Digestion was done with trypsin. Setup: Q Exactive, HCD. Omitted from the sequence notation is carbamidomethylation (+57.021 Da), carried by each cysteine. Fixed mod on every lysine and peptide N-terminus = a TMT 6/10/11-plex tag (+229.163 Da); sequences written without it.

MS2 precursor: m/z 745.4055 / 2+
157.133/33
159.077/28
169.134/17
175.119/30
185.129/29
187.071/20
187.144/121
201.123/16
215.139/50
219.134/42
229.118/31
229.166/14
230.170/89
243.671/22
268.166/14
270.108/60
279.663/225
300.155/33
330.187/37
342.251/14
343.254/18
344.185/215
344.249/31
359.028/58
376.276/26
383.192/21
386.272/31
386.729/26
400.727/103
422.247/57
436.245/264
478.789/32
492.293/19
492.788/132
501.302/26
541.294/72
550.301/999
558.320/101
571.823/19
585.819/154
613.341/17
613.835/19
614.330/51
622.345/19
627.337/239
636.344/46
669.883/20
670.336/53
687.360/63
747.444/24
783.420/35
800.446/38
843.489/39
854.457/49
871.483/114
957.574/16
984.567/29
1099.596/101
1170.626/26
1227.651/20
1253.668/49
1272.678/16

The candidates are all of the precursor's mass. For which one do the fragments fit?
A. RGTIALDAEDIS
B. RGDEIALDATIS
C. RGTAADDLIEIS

Candidate B, RGDEIALDATIS. Count the b and y ions that match: 4 for A, 14 for B and 4 for C.

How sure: secure, 99%
Marked peaks:
IA-CO internal: 157.133
DA-CO internal: 159.077
IA internal: 185.129
DA internal: 187.071
TI-CO internal: 187.144
y2-H2O: 201.123
TI internal: 215.139
y2: 219.134
LD internal: 229.118
intact tag: 230.170
ALD internal: 300.155
b1: 386.272
b6 2+: 436.245
b7 2+: 492.788
b3-NH3: 541.294
b8 2+: 550.301
b3: 558.320
b9 2+: 585.819
b10-H2O 2+: 627.337
b10 2+: 636.344
b4-NH3: 670.336
b4: 687.360
b5-NH3: 783.420
b5: 800.446
a6: 843.489
b6-NH3: 854.457
b6: 871.483
b7: 984.567
b8: 1099.596
b9: 1170.626
b10-H2O: 1253.668